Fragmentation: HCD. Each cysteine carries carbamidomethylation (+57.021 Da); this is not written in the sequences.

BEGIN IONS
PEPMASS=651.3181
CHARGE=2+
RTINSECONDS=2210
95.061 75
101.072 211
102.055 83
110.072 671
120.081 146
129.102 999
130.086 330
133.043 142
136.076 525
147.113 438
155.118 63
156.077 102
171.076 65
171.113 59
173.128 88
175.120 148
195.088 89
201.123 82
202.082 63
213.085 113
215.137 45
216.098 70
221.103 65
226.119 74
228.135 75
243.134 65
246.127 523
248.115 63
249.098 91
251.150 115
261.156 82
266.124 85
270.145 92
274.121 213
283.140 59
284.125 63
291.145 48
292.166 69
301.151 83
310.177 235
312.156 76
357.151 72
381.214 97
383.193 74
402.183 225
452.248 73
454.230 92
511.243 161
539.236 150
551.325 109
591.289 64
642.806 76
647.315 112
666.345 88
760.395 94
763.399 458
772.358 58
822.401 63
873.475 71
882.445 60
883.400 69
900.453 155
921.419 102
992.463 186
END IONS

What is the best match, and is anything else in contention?
CLQHPDVAAYK
Certainty: 0.99

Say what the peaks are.
Imm-Q at 101.07; Imm-H at 110.07; y1-H2O at 129.10; y1-NH3 at 130.09; a1 at 133.04; Imm-Y at 136.08; y1 at 147.11; int VA at 171.11; int PD at 213.09; a2 at 246.13; int QH at 266.12; b2 at 274.12; y2-H2O at 292.17; y2 at 310.18; int PDV at 312.16; y3 at 381.21; int PDVA at 383.19; b3 at 402.18; y4 at 452.25; int PDVAA at 454.23; a4 at 511.24; b4 at 539.24; y5 at 551.33; prec-NH3 2+ at 642.81; y6 at 666.35; y7 at 763.40; y8-H2O at 882.45; y8 at 900.45; b8 at 921.42; b9 at 992.46